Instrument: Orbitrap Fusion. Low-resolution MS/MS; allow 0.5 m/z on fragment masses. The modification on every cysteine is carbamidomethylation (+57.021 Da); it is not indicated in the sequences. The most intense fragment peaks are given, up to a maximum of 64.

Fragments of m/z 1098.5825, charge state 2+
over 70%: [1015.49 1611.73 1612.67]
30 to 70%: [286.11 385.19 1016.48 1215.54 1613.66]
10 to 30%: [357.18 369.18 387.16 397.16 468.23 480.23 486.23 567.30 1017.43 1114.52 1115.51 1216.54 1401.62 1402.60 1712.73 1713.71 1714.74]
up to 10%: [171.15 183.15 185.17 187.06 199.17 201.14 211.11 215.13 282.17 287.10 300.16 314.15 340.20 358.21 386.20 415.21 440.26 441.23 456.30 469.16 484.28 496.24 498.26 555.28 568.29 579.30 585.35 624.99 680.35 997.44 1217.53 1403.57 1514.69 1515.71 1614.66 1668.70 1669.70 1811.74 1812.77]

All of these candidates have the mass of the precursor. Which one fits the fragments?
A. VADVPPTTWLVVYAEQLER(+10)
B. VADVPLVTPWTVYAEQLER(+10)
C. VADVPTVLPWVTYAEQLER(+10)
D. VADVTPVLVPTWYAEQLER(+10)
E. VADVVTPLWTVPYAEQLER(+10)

Best fit: E
Count of matched b and y ions: 11 for A, 10 for B, 11 for C, 11 for D and 16 for E.

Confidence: 99%
Peak identities: {"185.17": "y1", "314.15": "y2", "555.28": "y4", "1015.49": "y8", "1114.52": "y9", "1215.54": "y10", "1401.62": "y11", "1514.69": "y12", "1611.73": "y13", "1712.73": "y14", "171.15": "b2", "286.11": "b3", "385.19": "b4", "484.28": "b5", "585.35": "b6", "997.44": "y8-H2O", "567.30": "b6-H2O", "357.18": "a4", "456.30": "a5", "386.20": "b4 13C", "568.29": "b6-H2O 13C", "1016.48": "y8 13C", "1115.51": "y9 13C", "1216.54": "y10 13C", "1402.60": "y11 13C", "1515.71": "y12 13C", "1612.67": "y13 13C", "1713.71": "y14 13C"}